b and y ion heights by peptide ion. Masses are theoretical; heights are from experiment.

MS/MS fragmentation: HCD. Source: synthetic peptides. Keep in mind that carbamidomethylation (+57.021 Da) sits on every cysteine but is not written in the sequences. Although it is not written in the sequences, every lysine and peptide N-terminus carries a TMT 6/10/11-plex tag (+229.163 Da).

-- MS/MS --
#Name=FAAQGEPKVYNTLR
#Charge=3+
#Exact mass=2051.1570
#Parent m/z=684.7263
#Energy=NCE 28
Peak m/z,Relative [%],ion
175.119,30,y1
377.239,20,b1
610.372,100,y8^2+
644.377,10,b8^2+
693.911,10,b9^2+
833.435,20,b6
838.470,10,y13^2+
939.530,10,b13^2+

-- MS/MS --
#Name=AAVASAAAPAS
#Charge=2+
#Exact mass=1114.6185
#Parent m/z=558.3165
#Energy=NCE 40
Peak m/z,Relative [%],ion
106.050,2,y1
177.087,11,y2
274.140,97,y3
301.207,22,b1
372.244,52,b2
471.313,62,b3
542.350,52,b4
629.382,74,b5
700.419,100,b6
771.456,92,b7
842.493,26,b8

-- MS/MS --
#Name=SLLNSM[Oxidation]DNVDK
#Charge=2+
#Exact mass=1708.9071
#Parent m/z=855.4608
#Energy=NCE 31
Peak m/z,Relative [%],ion
317.202,22,b1
376.276,100,y1
430.286,33,b2
491.303,21,y2
543.370,33,b3
590.371,7,y3
657.413,20,b4
697.363,1,y10^2+
704.414,44,y4
744.445,12,b5
819.441,12,y5
891.481,2,b6
1006.508,12,b7
1053.508,4,y7
1120.551,2,b8
1167.551,6,y8
1219.619,2,b9
1280.635,2,y9
1334.646,8,b10